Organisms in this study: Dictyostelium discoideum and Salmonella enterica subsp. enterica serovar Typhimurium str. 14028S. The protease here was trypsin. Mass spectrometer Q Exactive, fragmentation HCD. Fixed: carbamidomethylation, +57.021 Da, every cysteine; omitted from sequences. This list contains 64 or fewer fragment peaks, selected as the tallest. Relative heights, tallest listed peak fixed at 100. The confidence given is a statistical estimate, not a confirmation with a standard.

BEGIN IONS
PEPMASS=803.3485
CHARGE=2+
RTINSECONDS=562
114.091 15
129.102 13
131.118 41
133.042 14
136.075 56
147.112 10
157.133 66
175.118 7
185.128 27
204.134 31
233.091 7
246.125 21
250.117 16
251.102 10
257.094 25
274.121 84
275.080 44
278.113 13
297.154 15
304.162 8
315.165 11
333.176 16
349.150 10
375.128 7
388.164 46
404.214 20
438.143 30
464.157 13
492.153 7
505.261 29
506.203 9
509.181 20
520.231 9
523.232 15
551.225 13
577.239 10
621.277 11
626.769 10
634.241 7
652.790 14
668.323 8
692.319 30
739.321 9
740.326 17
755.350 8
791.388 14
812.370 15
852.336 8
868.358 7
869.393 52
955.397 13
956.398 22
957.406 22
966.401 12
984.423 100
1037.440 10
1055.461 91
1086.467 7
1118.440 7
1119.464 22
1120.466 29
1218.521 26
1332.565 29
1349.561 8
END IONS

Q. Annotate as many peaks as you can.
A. 129.102 = y1-H2O; 133.042 = Imm-C(cam); 136.075 = Imm-Y; 147.112 = y1; 204.134 = y2; 233.091 = SY-H2O internal; 246.125 = a2; 250.117 = NY-CO internal; 251.102 = SY internal; 274.121 = b2; 275.080 = CN internal; 278.113 = NY internal; 315.165 = y3-H2O; 333.176 = y3; 349.150 = NYA internal; 388.164 = b3; 404.214 = y4; 438.143 = CNY internal; 505.261 = y5; 509.181 = CNYA internal; 523.232 = a4; 551.225 = b4; 668.323 = y6; 755.350 = y7; 812.370 = y8; 869.393 = y9; 984.423 = y10; 1037.440 = y11-H2O; 1055.461 = y11; 1218.521 = y12; 1332.565 = y13

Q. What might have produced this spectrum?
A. ICNYAN[Deamidated]GGSYTAEGK
Confidence: 0.99

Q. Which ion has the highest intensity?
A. The peak at m/z 984.423 comes from y10, that is, the last 10 residues (NGGSYTAEGK), charge 1+.

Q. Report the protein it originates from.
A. Transmembrane protein (DDB_G0268892, Q55EH9, Dictyostelium discoideum), residues 132 to 146.